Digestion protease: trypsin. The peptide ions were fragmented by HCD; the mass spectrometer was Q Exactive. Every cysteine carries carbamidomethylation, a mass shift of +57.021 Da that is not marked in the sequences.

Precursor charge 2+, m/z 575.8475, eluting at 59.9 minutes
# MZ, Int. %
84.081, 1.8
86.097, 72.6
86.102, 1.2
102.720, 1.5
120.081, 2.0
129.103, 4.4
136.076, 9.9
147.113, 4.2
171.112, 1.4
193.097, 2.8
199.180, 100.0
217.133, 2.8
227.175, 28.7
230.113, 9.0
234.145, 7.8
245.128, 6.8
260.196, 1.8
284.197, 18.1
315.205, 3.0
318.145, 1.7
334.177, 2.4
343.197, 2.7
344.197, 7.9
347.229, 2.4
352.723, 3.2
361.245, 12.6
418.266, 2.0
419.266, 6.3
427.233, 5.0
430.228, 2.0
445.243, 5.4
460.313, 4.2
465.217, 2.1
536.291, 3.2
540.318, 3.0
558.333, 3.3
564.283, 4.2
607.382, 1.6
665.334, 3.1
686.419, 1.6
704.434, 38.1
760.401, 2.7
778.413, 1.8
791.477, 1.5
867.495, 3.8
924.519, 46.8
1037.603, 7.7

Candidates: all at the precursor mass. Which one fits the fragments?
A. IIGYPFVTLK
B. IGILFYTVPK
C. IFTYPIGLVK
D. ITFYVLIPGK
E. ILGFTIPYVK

IIGYPFVTLK, choice A. Matched b and y ions by option: 12 for A, 5 for B, 2 for C, 2 for D and 6 for E.

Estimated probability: 99%
Labelled peaks: 84.081 [imm(K-NH3)], 86.097 [imm(L/I)], 120.081 [imm(F)], 129.103 [y1-H2O], 136.076 [imm(Y)], 147.113 [y1], 171.112 [int IG], 199.180 [a2], 217.133 [int PF-CO], 227.175 [b2], 245.128 [int PF], 260.196 [y2], 284.197 [b3], 318.145 [int GYP], 334.177 [int IGY], 344.197 [int PFV], 352.723 [y6^2+], 361.245 [y3], 445.243 [int PFVT], 460.313 [y4], 465.217 [int GYPF], 558.333 [int PFVTL], 607.382 [y5], 686.419 [y6-H2O], 704.434 [y6], 867.495 [y7], 924.519 [y8], 1037.603 [y9]